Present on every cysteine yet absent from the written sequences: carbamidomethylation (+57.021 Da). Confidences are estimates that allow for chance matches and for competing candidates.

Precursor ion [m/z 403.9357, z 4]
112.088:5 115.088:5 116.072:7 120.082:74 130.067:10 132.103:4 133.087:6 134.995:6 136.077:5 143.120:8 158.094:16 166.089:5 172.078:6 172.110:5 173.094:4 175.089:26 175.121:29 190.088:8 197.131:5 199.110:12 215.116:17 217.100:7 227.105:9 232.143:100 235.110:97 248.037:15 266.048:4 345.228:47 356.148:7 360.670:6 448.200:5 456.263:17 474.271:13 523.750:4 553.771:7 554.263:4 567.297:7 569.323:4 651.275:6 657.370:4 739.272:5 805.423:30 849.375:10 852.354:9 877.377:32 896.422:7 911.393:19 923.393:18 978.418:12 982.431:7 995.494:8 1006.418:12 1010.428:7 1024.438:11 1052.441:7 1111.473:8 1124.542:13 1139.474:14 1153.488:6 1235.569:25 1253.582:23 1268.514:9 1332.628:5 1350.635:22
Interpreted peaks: no assignments
Proposed sequence: unidentified

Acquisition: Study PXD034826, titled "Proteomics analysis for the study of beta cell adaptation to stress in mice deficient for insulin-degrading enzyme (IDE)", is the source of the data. In terms of species, the sample is from Mus musculus. Sample details: strain: NOD; material: pancreatic islets. enzyme=trypsin. The mass spectrometer used for acquisition was timsTOF. Fragment peaks have been charge-reduced to 1+ wherever their charge could be determined.